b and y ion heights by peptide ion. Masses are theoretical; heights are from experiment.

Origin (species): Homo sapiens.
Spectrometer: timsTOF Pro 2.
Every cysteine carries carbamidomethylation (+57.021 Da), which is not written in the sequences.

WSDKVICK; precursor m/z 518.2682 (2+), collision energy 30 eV
* 274.119/0.60 = b2+
* 307.143/0.92 = y2+
* 420.228/0.49 = y3+
* 517.241/0.43 = b4+
* 519.296/0.53 = y4+
* 616.309/1.00 = b5+
* 647.391/0.40 = y5+
* 729.393/0.21 = b6+
* 762.418/0.42 = y6+
* 849.450/0.77 = y7+

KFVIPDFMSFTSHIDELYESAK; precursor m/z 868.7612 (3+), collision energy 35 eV
* 276.171/0.46 = b2+
* 305.182/0.20 = y3+
* 488.323/0.27 = b4+
* 602.796/0.25 = y10++
* 646.312/0.22 = y11++
* 700.403/0.24 = b6+
* 710.372/0.20 = y6+
* 769.379/0.19 = b13++
* 952.940/0.36 = y16++
* 1004.498/0.10 = b17++
* 1058.980/0.50 = y18++
* 1067.526/0.21 = y9+
* 1086.030/0.19 = b18++
* 1115.522/0.48 = y19++
* 1150.551/0.42 = b19++
* 1165.057/0.42 = y20++
* 1212.612/0.36 = b10+
* 1229.585/0.25 = b21++
* 1238.591/1.00 = y21++
* 1291.616/0.18 = y11+
* 1392.664/0.25 = y12+

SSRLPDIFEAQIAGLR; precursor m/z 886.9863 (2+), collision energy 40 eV
* 331.172/0.15 = b3+
* 345.224/0.22 = y3+
* 416.262/0.38 = y4+
* 444.257/0.17 = b4+
* 529.346/0.17 = y5+
* 541.309/0.91 = b5+
* 656.336/0.82 = b6+
* 657.404/0.34 = y6+
* 728.441/0.15 = y7+
* 769.420/0.32 = b7+
* 916.489/0.37 = b8+
* 1004.552/0.57 = y9+
* 1045.531/0.15 = b9+
* 1117.636/1.00 = y10+
* 1244.627/0.25 = b11+
* 1329.716/0.52 = y12+
* 1357.711/0.17 = b12+
* 1428.748/0.17 = b13+
* 1442.800/0.17 = y13+
* 1485.770/0.17 = b14+